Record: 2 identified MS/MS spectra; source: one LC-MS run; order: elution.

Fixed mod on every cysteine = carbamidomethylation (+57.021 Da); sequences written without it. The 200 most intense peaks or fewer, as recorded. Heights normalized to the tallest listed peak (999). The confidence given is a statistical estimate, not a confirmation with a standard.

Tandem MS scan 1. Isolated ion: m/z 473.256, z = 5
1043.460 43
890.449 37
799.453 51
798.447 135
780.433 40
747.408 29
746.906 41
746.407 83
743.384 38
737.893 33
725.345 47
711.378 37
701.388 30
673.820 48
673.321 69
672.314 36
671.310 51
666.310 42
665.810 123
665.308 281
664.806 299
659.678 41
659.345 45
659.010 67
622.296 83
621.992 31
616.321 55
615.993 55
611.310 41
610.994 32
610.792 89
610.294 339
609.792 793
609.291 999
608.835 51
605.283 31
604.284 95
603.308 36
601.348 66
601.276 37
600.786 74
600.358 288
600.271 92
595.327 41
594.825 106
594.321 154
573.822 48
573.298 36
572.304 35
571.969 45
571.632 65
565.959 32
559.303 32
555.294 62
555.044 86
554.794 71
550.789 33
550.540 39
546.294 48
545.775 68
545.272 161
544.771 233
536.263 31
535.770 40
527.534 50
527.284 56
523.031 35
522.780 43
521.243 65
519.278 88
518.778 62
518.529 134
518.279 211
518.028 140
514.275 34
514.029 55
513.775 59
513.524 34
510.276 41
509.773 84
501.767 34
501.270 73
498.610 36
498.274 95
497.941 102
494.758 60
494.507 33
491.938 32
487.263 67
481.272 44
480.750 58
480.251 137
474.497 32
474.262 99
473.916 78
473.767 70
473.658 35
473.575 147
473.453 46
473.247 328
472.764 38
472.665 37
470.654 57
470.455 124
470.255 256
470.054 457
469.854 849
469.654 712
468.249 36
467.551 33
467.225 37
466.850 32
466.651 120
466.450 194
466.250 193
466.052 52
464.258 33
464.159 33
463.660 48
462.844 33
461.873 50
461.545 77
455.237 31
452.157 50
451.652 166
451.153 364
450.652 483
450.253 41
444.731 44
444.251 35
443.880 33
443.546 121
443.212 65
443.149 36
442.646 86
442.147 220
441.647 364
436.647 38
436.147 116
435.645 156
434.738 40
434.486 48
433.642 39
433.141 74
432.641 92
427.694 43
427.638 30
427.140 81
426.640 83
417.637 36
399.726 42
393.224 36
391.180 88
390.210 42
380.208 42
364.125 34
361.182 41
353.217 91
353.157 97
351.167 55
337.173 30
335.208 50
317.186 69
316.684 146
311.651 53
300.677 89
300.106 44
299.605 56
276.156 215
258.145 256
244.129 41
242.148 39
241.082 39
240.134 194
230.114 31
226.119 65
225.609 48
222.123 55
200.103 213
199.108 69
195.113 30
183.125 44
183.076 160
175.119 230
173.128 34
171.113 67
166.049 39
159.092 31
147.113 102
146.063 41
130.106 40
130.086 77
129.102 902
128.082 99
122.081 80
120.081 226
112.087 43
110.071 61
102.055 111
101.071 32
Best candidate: EKLQEDKPTFKKEEIKDEK 0.90
Interpreted peaks:
* 101.071 = imm(Q)
* 102.055 = a1
* 120.081 = imm(F)
* 129.102 = y1-H2O
* 130.086 = y1-NH3
* 130.106 = y1-H2O 13C
* 147.113 = y1
* 240.134 = b2-H2O
* 258.145 = b2
* 276.156 = y2
* 316.684 = y5++
* 317.186 = y5++ 13C
* 353.217 = b3-H2O
* 391.180 = y3
* 469.654 = parent-H2O^5
* 469.854 = parent-NH3^5
* 470.054 = parent-NH3^5 13C
* 470.255 = parent-NH3^5 13C2
* 470.455 = parent-NH3^5 13C3
* 481.272 = b4-H2O
* 497.941 = y12+++
* 498.274 = y12+++ 13C
* 498.610 = y12+++ 13C2
* 501.270 = y4-H2O
* 509.773 = y8++
* 510.276 = y8++ 13C
* 573.822 = y9++
* 621.992 = y15+++
* 725.345 = b6-H2O
* 737.893 = y12-NH3++
* 746.407 = y12++
* 746.906 = y12++ 13C
* 747.408 = y12++ 13C2
* 890.449 = y7

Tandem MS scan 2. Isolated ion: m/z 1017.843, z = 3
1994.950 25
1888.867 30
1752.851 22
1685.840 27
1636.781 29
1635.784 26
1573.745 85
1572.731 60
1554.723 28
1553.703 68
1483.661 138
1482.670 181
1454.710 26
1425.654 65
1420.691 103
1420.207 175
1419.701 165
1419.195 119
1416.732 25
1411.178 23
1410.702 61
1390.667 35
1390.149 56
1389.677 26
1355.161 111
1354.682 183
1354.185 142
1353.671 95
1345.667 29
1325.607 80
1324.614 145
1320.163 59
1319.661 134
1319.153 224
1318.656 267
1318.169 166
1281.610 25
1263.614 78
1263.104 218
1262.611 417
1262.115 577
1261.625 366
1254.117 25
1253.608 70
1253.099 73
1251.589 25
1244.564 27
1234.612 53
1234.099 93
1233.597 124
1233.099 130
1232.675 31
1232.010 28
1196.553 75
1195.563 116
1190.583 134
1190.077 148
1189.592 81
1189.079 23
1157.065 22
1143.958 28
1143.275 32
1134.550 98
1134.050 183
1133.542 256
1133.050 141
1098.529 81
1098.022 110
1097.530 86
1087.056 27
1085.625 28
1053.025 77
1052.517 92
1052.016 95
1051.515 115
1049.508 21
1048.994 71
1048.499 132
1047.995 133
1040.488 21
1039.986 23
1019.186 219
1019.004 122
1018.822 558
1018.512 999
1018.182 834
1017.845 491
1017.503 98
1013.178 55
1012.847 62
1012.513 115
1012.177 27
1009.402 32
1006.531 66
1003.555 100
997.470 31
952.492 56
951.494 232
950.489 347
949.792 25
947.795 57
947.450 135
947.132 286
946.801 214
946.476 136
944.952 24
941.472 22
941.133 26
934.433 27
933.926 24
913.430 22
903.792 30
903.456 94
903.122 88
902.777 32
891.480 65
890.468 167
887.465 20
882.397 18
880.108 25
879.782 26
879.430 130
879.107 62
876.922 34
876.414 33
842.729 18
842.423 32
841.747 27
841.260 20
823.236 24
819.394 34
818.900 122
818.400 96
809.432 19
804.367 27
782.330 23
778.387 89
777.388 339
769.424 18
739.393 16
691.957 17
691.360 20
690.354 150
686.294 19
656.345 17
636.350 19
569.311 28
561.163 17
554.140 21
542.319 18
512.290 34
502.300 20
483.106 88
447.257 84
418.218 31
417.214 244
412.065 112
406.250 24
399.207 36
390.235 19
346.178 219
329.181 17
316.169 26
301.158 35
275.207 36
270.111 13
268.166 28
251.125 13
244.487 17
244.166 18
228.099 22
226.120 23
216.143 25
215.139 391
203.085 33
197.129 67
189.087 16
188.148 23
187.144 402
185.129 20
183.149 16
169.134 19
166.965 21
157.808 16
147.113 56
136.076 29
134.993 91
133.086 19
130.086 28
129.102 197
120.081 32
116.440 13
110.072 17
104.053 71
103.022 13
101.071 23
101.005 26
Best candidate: TLMALGSLAVTKN(+0.98)DGHYRGDPNWFMKK 0.99
Interpreted peaks:
* 104.053 = imm(M)
* 110.072 = imm(H)
* 120.081 = imm(F)
* 129.102 = y1-H2O
* 130.086 = y1-NH3
* 136.076 = imm(Y)
* 147.113 = y1
* 185.129 = int(AL)
* 187.144 = a2
* 188.148 = a2 13C
* 197.129 = b2-H2O
* 203.085 = int(MA)
* 215.139 = b2
* 216.143 = b2 13C
* 275.207 = y2
* 316.169 = int(LMA)
* 329.181 = int(ALGS)
* 346.178 = b3
* 399.207 = b4-H2O
* 406.250 = y3
* 417.214 = b4
* 418.218 = b4 13C
* 512.290 = b5-H2O
* 569.311 = b6-H2O
* 656.345 = b7-H2O
* 739.393 = y5
* 769.424 = b8-H2O
* 818.400 = y13++
* 818.900 = y13++ 13C
* 950.489 = y7
* 951.494 = y7 13C
* 952.492 = y7 13C2
* 997.470 = y16++
* 1012.177 = parent-NH3+++
* 1017.845 = parent+++
* 1018.182 = parent+++ 13C
* 1018.512 = parent+++ 13C2
* 1047.995 = y17++
* 1048.499 = y17++ 13C
* 1048.994 = y17++ 13C2
* 1051.515 = b20++
* 1052.016 = b20++ 13C
* 1052.517 = b20++ 13C2
* 1053.025 = b20++ 13C3
* 1097.530 = y18++
* 1098.022 = y18++ 13C
* 1098.529 = y18++ 13C2
* 1133.050 = y19++
* 1133.542 = y19++ 13C
* 1134.050 = y19++ 13C2
* 1134.550 = y19++ 13C3
* 1157.065 = b22++
* 1189.592 = y20++
* 1233.099 = y21++
* 1233.597 = y21++ 13C
* 1234.099 = y21++ 13C2
* 1253.099 = y22-NH3++
* 1253.608 = y22-NH3++ 13C
* 1254.117 = y22-NH3++ 13C2
* 1261.625 = y22++
* 1262.115 = y22++ 13C
* 1262.611 = y22++ 13C2
* 1263.104 = y22++ 13C3
* 1318.169 = y23++
* 1353.671 = y24++
* 1410.702 = y25-NH3++
* 1416.732 = b14
* 1419.195 = y25++
* 1419.701 = y25++ 13C
* 1420.207 = y25++ 13C2
* 1635.784 = y13
* 1636.781 = y13 13C

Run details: Species: Homo sapiens. Deep proteome mapping of normal healthy human ureter tissue. Whole-tissue protein extract was prefractionated by OFFGel isoelectric focusing into 12 fractions, each digested and analysed separately, and the resulting proteome was compared qualitatively with urine, urinary exosome, kidney, bladder and prostate databases. Sample conditions: run type: fraction series; material: ureter tissue; clinical group: healthy; extract: whole tissue protein extract, OFFGel isoelectric focusing prefractionation, tryptic digest; method: Q Exactive, 120 min reversed-phase gradient, DDA; fraction: OFFGel fraction 7. The proteins had been digested by trypsin. The technique used to fragment the peptides was HCD.